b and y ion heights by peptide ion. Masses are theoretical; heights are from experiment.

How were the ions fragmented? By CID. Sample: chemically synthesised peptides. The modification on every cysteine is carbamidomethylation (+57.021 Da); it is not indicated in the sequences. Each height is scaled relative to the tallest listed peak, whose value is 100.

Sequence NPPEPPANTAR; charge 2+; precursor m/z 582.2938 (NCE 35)
212.103	9	b2
309.156	2	b3
363.698	57	y7++
438.198	27	b4
476.746	100	y9++
525.272	100	y10++
629.337	3	y6
726.389	76	y7
855.432	6	y8
952.485	67	y9

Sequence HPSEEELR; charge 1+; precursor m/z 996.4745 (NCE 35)
288.203	6	y2
417.246	9	y3
451.194	1	b4
546.288	22	y4
580.236	2	b5
675.331	10	y5
709.279	12	b6
762.363	100	y6
822.363	31	b7
859.416	17	y7

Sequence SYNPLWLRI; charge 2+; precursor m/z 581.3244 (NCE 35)
251.103	20	b2
288.203	12	y2
365.146	12	b3
401.287	28	y3
456.277	52	y7++
515.777	53	b8++
537.808	3	y8++
575.282	2	b5
587.366	15	y4
700.450	4	y5
761.362	13	b6
797.503	100	y6
874.446	8	b7
911.546	49	y7
1030.547	4	b8

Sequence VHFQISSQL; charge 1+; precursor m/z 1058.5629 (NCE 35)
384.203	9	b3
434.225	2	y4
512.262	25	b4
547.309	4	y5
625.346	60	b5
675.367	5	y6
712.378	23	b6
799.410	16	b7
822.436	15	y7
927.468	100	b8
959.495	6	y8

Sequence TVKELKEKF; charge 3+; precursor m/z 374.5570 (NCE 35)
166.086	10	y1
201.123	12	b2
229.634	3	b4++
276.163	4	y4++
286.176	4	b5++
294.181	4	y2
329.218	10	b3
332.705	100	y5++
350.224	6	b6++
397.226	3	y6++
414.745	5	b7++
423.224	11	y3
458.261	42	b4
461.274	96	y7++
478.792	16	b8++
510.808	12	y8++
551.319	4	y4
571.345	2	b5
793.445	2	y6

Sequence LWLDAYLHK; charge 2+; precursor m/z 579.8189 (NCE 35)
284.172	3	y2
300.171	39	b2
397.256	3	y3
413.255	6	b3
430.237	6	y7++
506.766	3	b8++
523.277	25	y8++
528.282	6	b4
560.319	9	y4
599.319	2	b5
631.356	13	y5
746.383	39	y6
762.382	5	b6
859.467	100	y7
875.466	2	b7
1012.525	11	b8
1045.547	4	y8

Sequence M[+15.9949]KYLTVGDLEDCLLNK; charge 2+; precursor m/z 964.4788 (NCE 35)
374.240	8	y3
439.201	21	b3
487.324	8	y4
502.758	4	y8++
552.285	25	b4
588.782	4	y10++
647.354	50	y5
653.333	17	b5
688.840	17	y12++
721.321	4	b12++
745.382	12	y13++
752.401	42	b6
762.381	29	y6
777.863	4	b13++
809.423	8	b7
834.405	12	b14++
890.961	8	y15++
891.424	42	y7
924.450	71	b8
1004.508	33	y8
1037.534	8	b9
1119.535	17	y9
1166.576	12	b10
1176.557	100	y10
1275.625	38	y11
1281.603	25	b11
1376.673	46	y12
1489.757	21	y13
1652.820	12	y14

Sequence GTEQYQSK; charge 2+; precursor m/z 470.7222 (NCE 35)
147.113	10	y1
159.076	19	b2
234.145	71	y2
288.119	14	b3
362.203	43	y3
391.688	76	y6++
416.178	57	b4
442.211	29	y7++
525.267	100	y4
579.241	24	b5
653.325	95	y5
707.299	38	b6
782.368	95	y6
794.332	19	b7